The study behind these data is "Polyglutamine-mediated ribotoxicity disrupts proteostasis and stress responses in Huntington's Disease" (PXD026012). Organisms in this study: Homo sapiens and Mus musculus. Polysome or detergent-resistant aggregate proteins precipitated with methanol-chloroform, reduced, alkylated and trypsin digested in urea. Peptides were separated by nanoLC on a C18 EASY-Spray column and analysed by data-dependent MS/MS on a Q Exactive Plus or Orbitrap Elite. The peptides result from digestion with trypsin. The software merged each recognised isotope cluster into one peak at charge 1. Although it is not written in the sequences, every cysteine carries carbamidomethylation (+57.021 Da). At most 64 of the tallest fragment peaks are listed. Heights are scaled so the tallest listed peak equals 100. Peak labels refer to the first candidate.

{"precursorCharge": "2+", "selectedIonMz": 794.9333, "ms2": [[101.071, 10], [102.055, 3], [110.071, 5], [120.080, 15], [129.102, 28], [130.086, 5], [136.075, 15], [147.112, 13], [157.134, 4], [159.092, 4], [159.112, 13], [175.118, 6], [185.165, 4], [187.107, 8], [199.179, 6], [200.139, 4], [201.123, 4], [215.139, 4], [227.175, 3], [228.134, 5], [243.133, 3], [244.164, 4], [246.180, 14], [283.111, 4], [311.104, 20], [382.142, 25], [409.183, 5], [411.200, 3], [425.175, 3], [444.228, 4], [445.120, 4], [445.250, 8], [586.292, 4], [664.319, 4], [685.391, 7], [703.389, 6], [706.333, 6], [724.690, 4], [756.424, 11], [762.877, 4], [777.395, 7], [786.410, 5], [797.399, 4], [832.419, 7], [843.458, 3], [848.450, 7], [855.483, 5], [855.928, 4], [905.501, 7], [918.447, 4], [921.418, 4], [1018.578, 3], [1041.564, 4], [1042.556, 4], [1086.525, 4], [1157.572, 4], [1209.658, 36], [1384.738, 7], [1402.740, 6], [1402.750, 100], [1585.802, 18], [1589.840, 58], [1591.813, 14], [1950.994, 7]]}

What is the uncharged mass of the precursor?
(m/z − 1.00728) × 2 = 1587.852 Da.

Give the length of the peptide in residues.
Number of residues: 14.

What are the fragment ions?
147.112 y1, 246.180 y2, 777.395 y7, 1018.578 y9, 1402.750 y12, 187.107 b2, 129.102 y1-18, 130.086 y1-17, 1384.738 y12-18, 159.112 a2, 786.410 precursor-17^2, 159.092 immonium W

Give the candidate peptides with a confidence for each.
SVPTWLKLTSDDVK
Certainty: very high
Could also be: none close

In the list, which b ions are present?
b2.

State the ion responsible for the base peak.
The peak at m/z 1402.750 is the ion y12, which here means the last 12 residues (PTWLKLTSDDVK), charge 1+.

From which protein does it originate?
Small ribosomal subunit protein uS15 (RPS13, P62277, Homo sapiens), residues 21 to 34 (other genes whose proteins hold it: 1).